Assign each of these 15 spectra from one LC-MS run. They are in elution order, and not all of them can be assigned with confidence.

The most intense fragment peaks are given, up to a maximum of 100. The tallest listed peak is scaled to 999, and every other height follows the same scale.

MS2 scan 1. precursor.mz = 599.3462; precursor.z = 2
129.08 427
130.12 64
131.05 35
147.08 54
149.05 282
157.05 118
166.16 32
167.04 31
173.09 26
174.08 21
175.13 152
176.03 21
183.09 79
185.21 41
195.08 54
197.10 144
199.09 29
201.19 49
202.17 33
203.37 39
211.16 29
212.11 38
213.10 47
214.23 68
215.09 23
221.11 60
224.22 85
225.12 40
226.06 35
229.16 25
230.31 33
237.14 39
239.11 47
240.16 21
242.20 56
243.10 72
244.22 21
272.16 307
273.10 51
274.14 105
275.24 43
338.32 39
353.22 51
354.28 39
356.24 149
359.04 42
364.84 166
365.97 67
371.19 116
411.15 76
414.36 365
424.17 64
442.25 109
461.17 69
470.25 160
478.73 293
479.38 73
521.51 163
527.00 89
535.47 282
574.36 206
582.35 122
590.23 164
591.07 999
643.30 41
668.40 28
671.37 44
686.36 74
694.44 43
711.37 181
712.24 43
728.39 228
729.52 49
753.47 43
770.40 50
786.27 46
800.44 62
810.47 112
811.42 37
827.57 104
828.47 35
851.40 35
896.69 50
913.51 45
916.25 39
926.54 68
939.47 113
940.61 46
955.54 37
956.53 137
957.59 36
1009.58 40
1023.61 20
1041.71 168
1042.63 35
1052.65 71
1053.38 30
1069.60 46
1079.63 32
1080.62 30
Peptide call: KIEVHYRPR
Conf.: 99%
Modified residues: none; Protein: Aldehyde dehydrogenase (MSMEG_0889, A0QQV4); Order not fixed by the main ion series: H5-Y6
Ion assignments: 414.36 is y6^2, 272.16 is y2, 478.73 is y7^2, 535.47 is y8^2, 728.39 is y5, 574.36 is y4-NH3, 711.37 is y5-NH3, 364.84 is y5^2, 470.25 is b4, 175.13 is y1, 956.53 is y7, 157.05 is y1-H2O, 371.19 is b3, 939.47 is y7-NH3, 810.47 is y6-NH3, 442.25 is a4, 827.57 is y6, 224.22 is b2-H2O, 926.54 is b7, 214.23 is a2, 242.20 is b2, 353.22 is b3-H2O, 770.40 is b6, 729.52 is y5 M+1, 1069.60 is y8, 940.61 is y7-NH3 M+1, 753.47 is b6-NH3, 712.24 is y5-NH3 M+1, 811.42 is y6-NH3 M+1, 957.59 is y7 M+1, 828.47 is y6 M+1, 1023.61 is b8

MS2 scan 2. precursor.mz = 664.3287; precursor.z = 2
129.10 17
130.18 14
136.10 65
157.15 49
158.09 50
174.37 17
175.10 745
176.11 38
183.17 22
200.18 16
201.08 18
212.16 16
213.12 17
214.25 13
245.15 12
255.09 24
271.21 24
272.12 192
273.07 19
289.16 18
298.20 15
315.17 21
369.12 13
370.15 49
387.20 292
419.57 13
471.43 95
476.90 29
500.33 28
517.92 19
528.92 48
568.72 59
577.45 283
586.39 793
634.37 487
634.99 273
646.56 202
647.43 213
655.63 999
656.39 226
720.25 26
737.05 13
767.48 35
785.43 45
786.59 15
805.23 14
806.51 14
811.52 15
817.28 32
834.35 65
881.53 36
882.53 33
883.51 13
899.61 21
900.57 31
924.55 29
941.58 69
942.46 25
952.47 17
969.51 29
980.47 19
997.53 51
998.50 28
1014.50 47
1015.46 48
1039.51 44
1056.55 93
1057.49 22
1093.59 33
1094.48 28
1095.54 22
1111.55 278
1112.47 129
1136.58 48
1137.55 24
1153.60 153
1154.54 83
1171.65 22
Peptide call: RDDLYGNYRR
Conf.: 99%
Modified residues: none; Protein: PgPepO oligopeptidase Metallo peptidase MEROPS family M13 (MSMEI_0227, I7FCS2); Order not fixed by the main ion series: Y5-G6
Ion assignments: 655.63 is prec-H2O^2, 586.39 is y9^2, 175.10 is y1, 387.20 is b3, 577.45 is b9^2 or y9-H2O^2, 647.43 is y5-H2O, 272.12 is b2, 1153.60 is b9, 471.43 is y7^2, 1056.55 is y8, 941.58 is y7, 136.10 is Y immonium, 834.35 is b7, 997.53 is b8, 158.09 is y1-NH3, 157.15 is y1-H2O, 370.15 is b3-NH3, 528.92 is y8^2, 1136.58 is b9-NH3, 1039.51 is y8-NH3, 817.28 is b7-NH3, 969.51 is a8, 924.55 is y7-NH3, 998.50 is b8 M+1, 500.33 is b4, 720.25 is b6, 942.46 is y7 M+1, 1137.55 is b9-NH3 M+1, 255.09 is b2-NH3, 1057.49 is y8 M+1, 1171.65 is y9

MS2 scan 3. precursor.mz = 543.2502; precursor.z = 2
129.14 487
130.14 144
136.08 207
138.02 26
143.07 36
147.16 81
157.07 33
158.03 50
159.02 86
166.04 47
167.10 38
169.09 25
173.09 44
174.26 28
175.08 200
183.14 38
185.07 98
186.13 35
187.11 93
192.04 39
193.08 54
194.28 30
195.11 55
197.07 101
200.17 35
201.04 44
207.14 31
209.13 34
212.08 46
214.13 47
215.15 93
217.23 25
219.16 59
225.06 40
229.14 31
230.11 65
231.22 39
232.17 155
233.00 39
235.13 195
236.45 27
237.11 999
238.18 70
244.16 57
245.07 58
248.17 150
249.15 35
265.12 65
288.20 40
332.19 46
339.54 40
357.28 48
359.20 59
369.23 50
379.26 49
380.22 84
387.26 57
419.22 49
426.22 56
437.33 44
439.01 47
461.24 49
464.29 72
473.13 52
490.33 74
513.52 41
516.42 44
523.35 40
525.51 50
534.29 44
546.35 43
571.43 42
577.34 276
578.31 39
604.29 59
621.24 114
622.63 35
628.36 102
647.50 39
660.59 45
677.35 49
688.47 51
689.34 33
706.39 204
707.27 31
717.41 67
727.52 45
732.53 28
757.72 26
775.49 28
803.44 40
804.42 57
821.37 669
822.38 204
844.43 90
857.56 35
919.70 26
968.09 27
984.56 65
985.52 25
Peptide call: TYDESMALR
Conf.: 99%
Modified residues: none; Protein: FAD-dependent pyridine nucleotide-disulfide oxidoreductase (MSMEI_1381, I7G5J6); Order not fixed by the main ion series: none
Ion assignments: 237.11 is a2, 821.37 is y7, 577.34 is y5, 136.08 is Y immonium, 822.38 is y7 M+1, 706.39 is y6, 175.08 is y1, 248.17 is b2-NH3, 380.22 is b3, 490.33 is y4, 265.12 is b2, 984.56 is y8, 359.20 is y3, 804.42 is y7-NH3, 688.47 is y6-H2O, 288.20 is y2, 803.44 is y7-H2O, 707.27 is y6 M+1, 985.52 is y8 M+1

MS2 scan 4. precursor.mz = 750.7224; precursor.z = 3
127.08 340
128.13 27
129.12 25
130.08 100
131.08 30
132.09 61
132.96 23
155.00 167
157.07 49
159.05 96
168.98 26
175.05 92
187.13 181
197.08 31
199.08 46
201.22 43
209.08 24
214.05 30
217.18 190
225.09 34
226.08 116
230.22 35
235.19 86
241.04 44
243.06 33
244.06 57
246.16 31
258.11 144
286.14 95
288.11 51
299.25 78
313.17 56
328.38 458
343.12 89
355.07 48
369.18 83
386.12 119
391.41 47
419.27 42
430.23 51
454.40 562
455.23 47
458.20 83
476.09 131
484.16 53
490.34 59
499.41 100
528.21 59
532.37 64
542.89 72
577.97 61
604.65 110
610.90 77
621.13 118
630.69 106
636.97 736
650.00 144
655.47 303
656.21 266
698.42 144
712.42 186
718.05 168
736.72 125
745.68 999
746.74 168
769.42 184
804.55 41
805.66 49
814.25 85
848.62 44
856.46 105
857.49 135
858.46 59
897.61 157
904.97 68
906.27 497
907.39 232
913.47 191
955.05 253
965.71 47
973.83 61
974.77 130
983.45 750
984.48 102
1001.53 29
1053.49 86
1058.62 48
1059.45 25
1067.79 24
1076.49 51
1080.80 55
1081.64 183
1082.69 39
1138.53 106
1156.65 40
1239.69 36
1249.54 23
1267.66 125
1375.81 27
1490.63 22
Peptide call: VWGPPSHPATVVDHDLRPGGR
Conf.: 99%
Modified residues: none; Protein: Activator of Hsp90 ATPase homologue 1/2-like C-terminal domain-containing protein (MSMEG_6760, A0R731); Order not fixed by the main ion series: P8-T10, V11-D13, H14-D15, L16-R17, P18-G20
Ion assignments: 745.68 is y14^2, 983.45 is y19^2, 636.97 is y18^3, 454.40 is y8^2, 906.27 is y17^2, 328.38 is y6^2, 655.47 is y6, 718.05 is y20^3, 258.11 is a2, 857.49 is y16^2, 386.12 is y4, 604.65 is y17^3, 159.05 is W immonium, 286.14 is b2, 175.05 is y1, 343.12 is b3, 814.25 is y15^2, 610.90 is y11^2, 157.07 is y1-H2O, 214.05 is y2-H2O

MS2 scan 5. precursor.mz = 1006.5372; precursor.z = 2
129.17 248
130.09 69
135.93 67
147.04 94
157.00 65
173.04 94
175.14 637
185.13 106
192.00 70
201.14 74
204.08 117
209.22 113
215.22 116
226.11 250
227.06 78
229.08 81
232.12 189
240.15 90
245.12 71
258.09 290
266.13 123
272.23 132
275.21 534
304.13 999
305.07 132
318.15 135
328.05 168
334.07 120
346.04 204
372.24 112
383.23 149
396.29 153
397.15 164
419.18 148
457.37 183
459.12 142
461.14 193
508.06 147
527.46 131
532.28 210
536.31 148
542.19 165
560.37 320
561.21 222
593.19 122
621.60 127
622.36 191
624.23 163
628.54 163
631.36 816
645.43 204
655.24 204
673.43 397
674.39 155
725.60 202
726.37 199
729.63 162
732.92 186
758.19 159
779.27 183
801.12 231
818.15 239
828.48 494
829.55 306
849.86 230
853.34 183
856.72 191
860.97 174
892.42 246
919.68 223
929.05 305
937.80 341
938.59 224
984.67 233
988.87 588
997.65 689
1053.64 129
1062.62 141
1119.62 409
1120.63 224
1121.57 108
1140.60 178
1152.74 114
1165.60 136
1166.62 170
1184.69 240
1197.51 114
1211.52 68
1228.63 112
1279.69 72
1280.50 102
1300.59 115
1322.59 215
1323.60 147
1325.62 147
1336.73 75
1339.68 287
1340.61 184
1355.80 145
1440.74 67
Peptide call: HHATLIPLPGGTEIRDER
Conf.: 99%
Modified residues: none; Order not fixed by the main ion series: A3-L5, P7-R15
Ion assignments: 304.13 is y2, 997.65 is prec-H2O^2, 175.14 is y1, 275.21 is b2, 673.43 is b6, 937.80 is y17^2, 560.37 is b5, 929.05 is y17-H2O^2, 1339.68 is y12, 532.28 is a5, 645.43 is a6, 1340.61 is y12 M+1, 674.39 is b6 M+1, 419.18 is y3, 318.15 is a3, 157.00 is y1-H2O

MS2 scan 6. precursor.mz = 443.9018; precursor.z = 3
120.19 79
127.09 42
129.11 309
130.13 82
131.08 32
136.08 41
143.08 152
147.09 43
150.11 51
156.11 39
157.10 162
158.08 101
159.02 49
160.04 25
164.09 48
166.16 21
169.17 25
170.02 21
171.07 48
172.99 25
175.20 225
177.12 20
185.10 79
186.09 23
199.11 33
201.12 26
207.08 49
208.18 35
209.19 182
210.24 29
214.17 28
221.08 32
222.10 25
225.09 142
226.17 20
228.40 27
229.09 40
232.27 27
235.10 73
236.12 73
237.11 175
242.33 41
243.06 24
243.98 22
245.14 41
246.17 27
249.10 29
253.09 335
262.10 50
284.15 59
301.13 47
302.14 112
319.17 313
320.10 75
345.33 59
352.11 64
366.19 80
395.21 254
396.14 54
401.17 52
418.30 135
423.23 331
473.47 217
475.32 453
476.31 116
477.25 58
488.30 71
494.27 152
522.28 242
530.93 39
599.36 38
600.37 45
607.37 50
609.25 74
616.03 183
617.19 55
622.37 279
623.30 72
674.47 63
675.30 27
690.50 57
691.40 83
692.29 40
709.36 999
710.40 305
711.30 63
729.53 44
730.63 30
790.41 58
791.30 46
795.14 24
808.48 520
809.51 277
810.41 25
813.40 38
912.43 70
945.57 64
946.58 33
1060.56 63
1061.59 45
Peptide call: VGLDHVSFGVGSR
Conf.: 99%
Modified residues: none; Order not fixed by the main ion series: none
Ion assignments: 709.36 is y7, 808.48 is y8, 475.32 is y5, 319.17 is y3, 129.11 is a2, 710.40 is y7 M+1, 622.37 is y6, 809.51 is y8 M+1, 522.28 is b5, 175.20 is y1, 473.47 is y9^2, 616.03 is y12^2, 157.10 is b2, 494.27 is a5, 418.30 is y4, 476.31 is y5 M+1, 302.14 is y3-NH3 or b6-H2O^2, 691.40 is y7-H2O, 120.19 is F immonium, 623.30 is y6 M+1, 912.43 is b9, 945.57 is y9, 1060.56 is y10, 262.10 is y2, 1061.59 is y10 M+1, 245.14 is y2-NH3, 692.29 is y7-H2O M+1, 530.93 is y10^2, 946.58 is y9 M+1

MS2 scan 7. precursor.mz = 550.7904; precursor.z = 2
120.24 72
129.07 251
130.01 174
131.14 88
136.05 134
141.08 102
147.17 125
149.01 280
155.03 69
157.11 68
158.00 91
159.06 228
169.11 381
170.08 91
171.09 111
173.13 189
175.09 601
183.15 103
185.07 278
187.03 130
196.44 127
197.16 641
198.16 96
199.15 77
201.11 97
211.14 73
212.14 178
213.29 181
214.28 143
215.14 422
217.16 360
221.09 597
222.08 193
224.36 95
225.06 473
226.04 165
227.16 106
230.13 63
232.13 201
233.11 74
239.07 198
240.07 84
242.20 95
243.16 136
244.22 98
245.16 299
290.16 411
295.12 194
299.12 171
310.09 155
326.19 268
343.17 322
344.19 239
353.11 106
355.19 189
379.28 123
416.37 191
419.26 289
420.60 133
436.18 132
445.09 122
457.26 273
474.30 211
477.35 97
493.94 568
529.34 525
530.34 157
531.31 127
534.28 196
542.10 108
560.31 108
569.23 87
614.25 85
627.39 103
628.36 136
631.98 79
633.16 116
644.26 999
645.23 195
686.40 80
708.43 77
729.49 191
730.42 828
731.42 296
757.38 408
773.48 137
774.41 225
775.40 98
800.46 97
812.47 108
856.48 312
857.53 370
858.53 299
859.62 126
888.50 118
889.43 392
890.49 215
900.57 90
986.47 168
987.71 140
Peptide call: FPVLPAADDR
Conf.: 99%
Modified residues: none; Protein: Mitomycin antibiotics/polyketide fumonisin biosynthesis protein (MSMEG_1419, A0QSB4); Order not fixed by the main ion series: P5-D8
Ion assignments: 644.26 is y6, 175.09 is y1, 290.16 is y2, 757.38 is y7, 217.16 is a2, 856.48 is y8, 245.16 is b2, 457.26 is b4, 326.19 is b3-H2O, 344.19 is b3, 645.23 is y6 M+1, 379.28 is y7^2, 477.35 is y9^2, 157.11 is y1-H2O

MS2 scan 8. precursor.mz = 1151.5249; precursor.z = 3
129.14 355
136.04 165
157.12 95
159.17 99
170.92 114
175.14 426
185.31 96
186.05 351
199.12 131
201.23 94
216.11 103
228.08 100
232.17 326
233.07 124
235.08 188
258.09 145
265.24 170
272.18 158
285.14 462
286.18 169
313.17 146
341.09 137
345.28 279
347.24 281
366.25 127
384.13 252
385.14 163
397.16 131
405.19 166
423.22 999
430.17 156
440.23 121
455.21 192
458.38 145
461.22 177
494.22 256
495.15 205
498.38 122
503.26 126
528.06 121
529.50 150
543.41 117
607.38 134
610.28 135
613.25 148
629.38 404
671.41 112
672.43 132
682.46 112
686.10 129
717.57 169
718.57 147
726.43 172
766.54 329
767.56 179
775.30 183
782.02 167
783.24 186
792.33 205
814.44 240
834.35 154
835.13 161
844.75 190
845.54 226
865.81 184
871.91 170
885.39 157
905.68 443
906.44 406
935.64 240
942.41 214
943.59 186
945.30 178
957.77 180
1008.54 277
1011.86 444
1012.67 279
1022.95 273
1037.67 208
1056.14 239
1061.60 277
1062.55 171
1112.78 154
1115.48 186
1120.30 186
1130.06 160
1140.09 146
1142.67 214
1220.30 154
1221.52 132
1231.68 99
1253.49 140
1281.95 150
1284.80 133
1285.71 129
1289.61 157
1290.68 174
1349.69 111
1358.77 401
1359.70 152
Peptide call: WVHPSQVASTQGTGM[Oxidation]GGMTSM[Oxidation]QTMYHGNLLGR
Conf.: 25%
Alternative assignments: WVHPSQVASTQGTGMGGM[Oxidation]TSM[Oxidation]QTMYHGNLLGR (prob. 20%); WVHPSQVASTQGTGM[Oxidation]GGM[Oxidation]TSMQTMYHGNLLGR (prob. 20%); WVHPSQVASTQGTGMGGMTSM[Oxidation]QTM[Oxidation]YHGNLLGR (prob. 15%); other (prob. 20%)
Too few site-determining ions to place the modification firmly.
Ion assignments (first sequence): 423.22 is b3, 905.68 is b8 or b18-H2O^2, 175.14 is y1, 629.38 is y6, 766.54 is y7, 232.17 is y2, 345.28 is y3, 935.64 is y17^2, 1037.67 is y19^2, 767.56 is y7 M+1, 405.19 is b3-H2O, 136.04 is Y immonium, 1289.61 is y11, 834.35 is b7, 458.38 is y4, 607.38 is b5, 157.12 is y1-H2O

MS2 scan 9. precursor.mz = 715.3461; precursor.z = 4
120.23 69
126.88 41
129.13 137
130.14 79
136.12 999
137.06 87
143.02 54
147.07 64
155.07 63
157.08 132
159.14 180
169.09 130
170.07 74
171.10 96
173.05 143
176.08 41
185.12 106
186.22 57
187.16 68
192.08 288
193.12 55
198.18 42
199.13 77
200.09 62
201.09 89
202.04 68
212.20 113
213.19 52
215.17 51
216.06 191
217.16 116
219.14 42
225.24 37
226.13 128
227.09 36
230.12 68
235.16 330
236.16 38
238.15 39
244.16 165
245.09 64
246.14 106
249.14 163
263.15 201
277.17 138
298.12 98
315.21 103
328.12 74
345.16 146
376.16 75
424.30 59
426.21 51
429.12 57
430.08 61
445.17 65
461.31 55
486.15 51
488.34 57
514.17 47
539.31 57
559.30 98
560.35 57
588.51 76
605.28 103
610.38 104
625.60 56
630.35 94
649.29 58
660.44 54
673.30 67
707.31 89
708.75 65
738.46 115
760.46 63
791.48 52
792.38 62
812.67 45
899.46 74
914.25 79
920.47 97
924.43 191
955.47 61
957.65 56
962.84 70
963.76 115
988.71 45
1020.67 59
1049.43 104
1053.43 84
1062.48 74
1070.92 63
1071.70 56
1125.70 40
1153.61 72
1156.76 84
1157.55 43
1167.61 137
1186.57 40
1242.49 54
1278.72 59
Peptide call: VYLATGLTDVGRPEAEHEEADMEVAR
Conf.: 90%
Modified residues: none; Protein: NTP pyrophosphohydrolase including oxidative damage repair enzymes (MSMEI_3655, I7G3I3); Order not fixed by the main ion series: V1-Y2, A4-L7, D9-E16, E19-E23, A25-R26
Ion assignments: 136.12 is Y immonium, 235.16 is a2, 263.15 is b2, 345.16 is y3, 173.05 is y3^2, 157.08 is y1-H2O, 246.14 is y2, 1049.43 is y9, 605.28 is y5 or b6, 920.47 is y8, 376.16 is b3, 1070.92 is y19^2, 1020.67 is y18^2, 1186.57 is y10

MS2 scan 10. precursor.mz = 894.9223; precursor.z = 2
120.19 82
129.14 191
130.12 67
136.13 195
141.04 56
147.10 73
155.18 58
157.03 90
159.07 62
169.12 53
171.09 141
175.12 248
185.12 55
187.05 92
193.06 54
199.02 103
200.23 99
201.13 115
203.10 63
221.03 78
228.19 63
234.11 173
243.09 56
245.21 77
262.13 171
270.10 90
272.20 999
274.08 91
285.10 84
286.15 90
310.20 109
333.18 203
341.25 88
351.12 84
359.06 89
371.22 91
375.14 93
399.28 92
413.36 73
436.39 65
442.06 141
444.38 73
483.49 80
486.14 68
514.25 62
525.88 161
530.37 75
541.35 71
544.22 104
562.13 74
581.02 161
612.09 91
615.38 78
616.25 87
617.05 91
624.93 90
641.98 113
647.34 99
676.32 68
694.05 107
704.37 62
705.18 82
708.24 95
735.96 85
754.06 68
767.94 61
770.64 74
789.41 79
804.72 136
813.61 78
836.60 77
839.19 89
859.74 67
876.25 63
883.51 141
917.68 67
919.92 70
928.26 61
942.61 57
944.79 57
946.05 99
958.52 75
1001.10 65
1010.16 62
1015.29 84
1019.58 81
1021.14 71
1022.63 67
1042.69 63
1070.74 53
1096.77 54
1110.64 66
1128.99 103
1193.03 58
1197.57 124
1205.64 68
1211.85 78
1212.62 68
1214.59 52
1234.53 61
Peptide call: NFAAGMSGGIAYVYDPR
Conf.: 99%
Modified residues: none; Order not fixed by the main ion series: N1-F2, A4-M6, G8-I10, A11-D15
Ion assignments: 272.20 is y2, 175.12 is y1, 333.18 is b3, 136.13 is Y immonium, 234.11 is a2, 262.13 is b2, 883.51 is y7, 1197.57 is y11, 157.03 is y1-H2O, 120.19 is F immonium, 245.21 is b2-NH3, 1110.64 is y10

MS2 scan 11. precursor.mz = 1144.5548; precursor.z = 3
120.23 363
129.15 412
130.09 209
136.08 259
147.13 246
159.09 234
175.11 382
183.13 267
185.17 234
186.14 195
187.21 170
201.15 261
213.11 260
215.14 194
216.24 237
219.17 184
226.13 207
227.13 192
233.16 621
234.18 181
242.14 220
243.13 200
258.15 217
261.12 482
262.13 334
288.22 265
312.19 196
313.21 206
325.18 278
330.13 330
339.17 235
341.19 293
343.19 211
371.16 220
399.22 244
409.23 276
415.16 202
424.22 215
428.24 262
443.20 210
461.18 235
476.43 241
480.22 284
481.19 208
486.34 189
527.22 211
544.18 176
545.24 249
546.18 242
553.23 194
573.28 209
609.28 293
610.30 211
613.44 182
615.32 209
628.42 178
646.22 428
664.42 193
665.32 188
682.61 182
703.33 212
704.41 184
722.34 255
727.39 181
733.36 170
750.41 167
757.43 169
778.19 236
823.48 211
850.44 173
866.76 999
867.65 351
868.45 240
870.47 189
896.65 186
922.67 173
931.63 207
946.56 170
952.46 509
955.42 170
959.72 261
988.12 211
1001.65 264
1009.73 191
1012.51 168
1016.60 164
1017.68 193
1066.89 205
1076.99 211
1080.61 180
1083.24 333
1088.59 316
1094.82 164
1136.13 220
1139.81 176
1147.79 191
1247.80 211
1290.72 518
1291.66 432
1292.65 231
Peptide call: FLSQNMM[Oxidation]AAEQFTGQPGSTVPLKETIEAFDK
Conf.: 75%
Alternative assignments: FLSQNM[Oxidation]MAAEQFTGQPGSTVPLKETIEAFDK (prob. 20%)
Too few site-determining ions to place the modification firmly.
Protein: ATP synthase subunit beta (atpD, A0R200)
Ion assignments (first sequence): 866.76 is y16^2, 233.16 is a2, 1290.72 is y11, 952.46 is y8, 261.12 is b2, 1291.66 is y11 M+1, 129.15 is y1-H2O, 120.23 is F immonium, 262.13 is y2, 1083.24 is y20^2, 330.13 is b3-H2O, 609.28 is y5, 480.22 is y4, 409.23 is y3, 722.34 is y6, 147.13 is y1, 703.33 is b6-H2O, 823.48 is y7, 573.28 is b5-NH3, 1009.73 is y19^2, 1080.61 is y9

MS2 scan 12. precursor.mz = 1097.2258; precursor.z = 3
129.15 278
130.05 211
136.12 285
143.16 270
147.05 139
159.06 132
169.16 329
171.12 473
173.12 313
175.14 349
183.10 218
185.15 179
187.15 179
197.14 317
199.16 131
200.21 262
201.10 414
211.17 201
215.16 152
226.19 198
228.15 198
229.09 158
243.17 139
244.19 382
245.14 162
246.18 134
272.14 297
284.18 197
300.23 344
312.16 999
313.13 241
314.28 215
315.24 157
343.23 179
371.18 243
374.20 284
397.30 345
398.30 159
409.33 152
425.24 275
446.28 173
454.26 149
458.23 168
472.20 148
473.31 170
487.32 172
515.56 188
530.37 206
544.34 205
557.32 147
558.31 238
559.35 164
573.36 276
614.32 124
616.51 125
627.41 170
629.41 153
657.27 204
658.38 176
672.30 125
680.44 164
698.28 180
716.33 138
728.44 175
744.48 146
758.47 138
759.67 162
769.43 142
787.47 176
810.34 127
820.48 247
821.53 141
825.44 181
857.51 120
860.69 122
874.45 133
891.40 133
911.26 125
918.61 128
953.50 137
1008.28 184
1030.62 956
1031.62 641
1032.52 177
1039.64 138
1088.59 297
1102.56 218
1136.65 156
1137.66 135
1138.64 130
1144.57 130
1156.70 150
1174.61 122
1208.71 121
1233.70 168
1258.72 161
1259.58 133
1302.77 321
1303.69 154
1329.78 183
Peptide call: VAEATSGAEYHLNYLSEPVDIPIYIAASAPK
Conf.: 99%
Modified residues: none; Order not fixed by the main ion series: V1-A2, S6-N13, Y14-L15, S16-E17, P18-V19, D20-I21, P22-I23, A27-S28
Ion assignments: 1030.62 is y10, 1031.62 is y10 M+1, 171.12 is b2, 244.19 is y2, 300.23 is b3, 272.14 is a3, 136.12 is Y immonium, 129.15 is y1-H2O, 143.16 is a2, 820.48 is y8, 371.18 is b4, 544.34 is y6, 657.27 is y7, 226.19 is y2-H2O, 343.23 is a4, 473.31 is y5, 1258.72 is y12, 315.24 is y3, 454.26 is b5-H2O, 472.20 is b5, 821.53 is y8 M+1, 147.05 is y1, 1259.58 is y12 M+1, 918.61 is b17^2, 810.34 is b15^2, 672.30 is b13^2

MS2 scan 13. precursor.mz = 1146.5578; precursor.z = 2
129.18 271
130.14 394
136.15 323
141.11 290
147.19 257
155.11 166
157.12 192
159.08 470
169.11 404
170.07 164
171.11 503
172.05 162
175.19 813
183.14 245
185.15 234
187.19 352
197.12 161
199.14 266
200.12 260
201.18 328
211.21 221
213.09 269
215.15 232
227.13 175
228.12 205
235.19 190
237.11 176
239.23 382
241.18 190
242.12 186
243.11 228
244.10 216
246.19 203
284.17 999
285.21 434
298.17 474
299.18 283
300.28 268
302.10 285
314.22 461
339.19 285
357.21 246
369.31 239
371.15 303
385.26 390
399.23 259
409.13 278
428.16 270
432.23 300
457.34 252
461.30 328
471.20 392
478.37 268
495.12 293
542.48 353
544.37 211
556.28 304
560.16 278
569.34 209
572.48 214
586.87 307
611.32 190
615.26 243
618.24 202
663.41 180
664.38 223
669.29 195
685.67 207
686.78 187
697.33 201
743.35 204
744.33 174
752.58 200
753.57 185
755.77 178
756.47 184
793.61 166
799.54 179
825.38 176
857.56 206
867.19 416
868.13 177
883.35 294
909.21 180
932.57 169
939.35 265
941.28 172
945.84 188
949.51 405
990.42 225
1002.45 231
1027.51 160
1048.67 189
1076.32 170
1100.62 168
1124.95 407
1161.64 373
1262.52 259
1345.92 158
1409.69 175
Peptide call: TPDVFHGEFTPDAVGLWTFR
Conf.: 99%
Modified residues: none; Protein: Alpha-1,4-glucan:maltose-1-phosphate maltosyltransferase (glgE, Q9RP48); Order not fixed by the main ion series: T1-P2, V4-F5, G7-E8, P11-D12, A13-F19
Ion assignments: 175.19 is y1, 171.11 is a2, 159.08 is W immonium, 314.22 is b3, 867.19 is y15^2, 949.51 is y8, 385.26 is a4, 1161.64 is y10, 883.35 is b8, 560.16 is b5, 199.14 is b2, 1262.52 is y11, 1002.45 is a9, 697.33 is b6, 669.29 is a6, 157.12 is y1-H2O, 1409.69 is y12, 932.57 is y8-NH3

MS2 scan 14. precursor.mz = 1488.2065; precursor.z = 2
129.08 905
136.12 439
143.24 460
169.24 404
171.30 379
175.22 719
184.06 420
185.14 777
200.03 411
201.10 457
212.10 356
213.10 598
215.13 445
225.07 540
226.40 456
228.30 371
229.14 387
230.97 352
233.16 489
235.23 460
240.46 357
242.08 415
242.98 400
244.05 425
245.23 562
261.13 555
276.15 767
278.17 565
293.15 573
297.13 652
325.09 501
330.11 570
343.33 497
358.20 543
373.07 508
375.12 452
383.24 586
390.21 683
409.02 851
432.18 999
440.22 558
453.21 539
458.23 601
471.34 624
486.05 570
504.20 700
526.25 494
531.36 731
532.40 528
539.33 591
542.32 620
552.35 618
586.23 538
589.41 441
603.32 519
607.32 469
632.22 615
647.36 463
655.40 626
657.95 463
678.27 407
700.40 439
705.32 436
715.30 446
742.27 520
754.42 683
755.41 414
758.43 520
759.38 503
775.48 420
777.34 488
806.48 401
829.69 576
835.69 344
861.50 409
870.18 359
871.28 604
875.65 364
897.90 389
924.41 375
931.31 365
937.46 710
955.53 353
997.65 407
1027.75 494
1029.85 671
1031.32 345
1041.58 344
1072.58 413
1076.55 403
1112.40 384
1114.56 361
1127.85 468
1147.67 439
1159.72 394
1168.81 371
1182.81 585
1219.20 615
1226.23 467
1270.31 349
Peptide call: EYFVTHGYDTTLDDAAFAEAAALVQTR
Conf.: 90%
Modified residues: none; Protein: Glutamate--tRNA ligase (gltX, A0QUY7); Order not fixed by the main ion series: E1-Y2, G7-Y8, T10-E19, A21-Q25
Ion assignments: 276.15 is y2, 175.22 is y1, 539.33 is b4, 829.69 is y8, 293.15 is b2, 440.22 is b3, 758.43 is y7, 777.34 is b6, 136.12 is Y immonium, 997.65 is b8, 1112.40 is b9, 1168.81 is y22^2

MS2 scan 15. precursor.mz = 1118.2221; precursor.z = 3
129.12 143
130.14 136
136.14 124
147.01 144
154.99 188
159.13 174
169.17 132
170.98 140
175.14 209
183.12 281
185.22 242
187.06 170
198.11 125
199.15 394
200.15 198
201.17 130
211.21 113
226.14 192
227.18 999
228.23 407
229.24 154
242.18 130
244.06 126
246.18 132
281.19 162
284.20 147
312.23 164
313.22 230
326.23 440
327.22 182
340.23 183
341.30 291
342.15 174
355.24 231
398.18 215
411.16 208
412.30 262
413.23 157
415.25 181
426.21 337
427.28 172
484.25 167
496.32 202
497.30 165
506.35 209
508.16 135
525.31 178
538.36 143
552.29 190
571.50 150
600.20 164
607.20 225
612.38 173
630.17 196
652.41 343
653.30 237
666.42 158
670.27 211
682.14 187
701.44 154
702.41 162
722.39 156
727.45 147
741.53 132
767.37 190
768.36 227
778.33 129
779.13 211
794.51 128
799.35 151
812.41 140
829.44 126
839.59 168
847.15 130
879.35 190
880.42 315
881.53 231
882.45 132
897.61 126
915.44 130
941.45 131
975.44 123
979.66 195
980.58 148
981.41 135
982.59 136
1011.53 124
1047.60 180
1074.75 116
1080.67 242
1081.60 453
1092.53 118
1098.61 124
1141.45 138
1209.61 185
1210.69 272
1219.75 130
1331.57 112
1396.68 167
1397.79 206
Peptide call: GENPLFQSHMWDGSAVPIDENLTIAQELLK
Conf.: 90%
Modified residues: none; Protein: Fructose-bisphosphate aldolase (fba, I7G2B1); Order not fixed by the main ion series: G1-E2, N3-P4, L5-M10, W11-A15, V16-L22, T23-I24, A25-L29
Ion assignments: 355.24 is y3-H2O, 768.36 is b7-H2O, 398.18 is b4, 159.13 is W immonium, 612.38 is y5-H2O, 187.06 is b2, 701.44 is y6, 571.50 is b10^2, 147.01 is y1, 129.12 is y1-H2O, 1141.45 is b10, 1219.75 is b22^2, 242.18 is y2-H2O, 915.44 is y8, 829.44 is b15^2

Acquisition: Organism: Mycolicibacterium smegmatis. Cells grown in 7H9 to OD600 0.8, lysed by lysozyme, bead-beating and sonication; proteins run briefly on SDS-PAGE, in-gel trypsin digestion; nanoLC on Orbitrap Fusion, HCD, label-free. The sample: material: whole cells; medium: Middlebrook 7H9; time: mid-exponential phase (OD600 0.8); genotype: nagA deletion mutant. For digestion, trypsin was used. Mass spectrometer used: Orbitrap Fusion. Fragment tolerance: 0.5 m/z.